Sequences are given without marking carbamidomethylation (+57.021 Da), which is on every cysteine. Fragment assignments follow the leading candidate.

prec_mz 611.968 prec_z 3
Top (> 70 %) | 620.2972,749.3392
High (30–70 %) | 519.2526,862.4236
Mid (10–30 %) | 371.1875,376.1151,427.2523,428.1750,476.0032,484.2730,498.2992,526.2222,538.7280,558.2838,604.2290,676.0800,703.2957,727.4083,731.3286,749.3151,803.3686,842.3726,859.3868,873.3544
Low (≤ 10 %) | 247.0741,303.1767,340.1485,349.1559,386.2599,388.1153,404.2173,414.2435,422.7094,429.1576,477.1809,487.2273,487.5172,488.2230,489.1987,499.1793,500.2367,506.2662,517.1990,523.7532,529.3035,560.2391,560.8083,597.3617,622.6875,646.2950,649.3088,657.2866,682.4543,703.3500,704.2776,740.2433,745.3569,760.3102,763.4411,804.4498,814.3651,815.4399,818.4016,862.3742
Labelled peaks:
247.0741	b2
303.1767	y2
376.1151	b3
422.7094	y7-H2O²⁺
427.2523	int(LDVV)
489.1987	b4
519.2526	y4
604.2290	b5
620.2972	y5
703.2957	b6
731.3286	y6-H2O
749.3392	y6
859.3868	b8
862.4236	y7
Best match: DMELDVVGLLETDTQR
Estimated probability: 99%
PTMs: none
Calculated monoisotopic mass: 1832.8826 Da
Protein match: Protein CWH43 (CWH43, P25618)
Protein's organism: Saccharomyces cerevisiae

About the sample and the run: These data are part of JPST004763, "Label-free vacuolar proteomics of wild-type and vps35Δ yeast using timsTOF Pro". Sample source (organism): Saccharomyces cerevisiae. Sample details: strain: BY4741; material: isolated vacuoles; genotype: vps35 deletion; time: stationary phase. Enzymatic digestion was performed using trypsin. The peptides were measured on timsTOF Pro.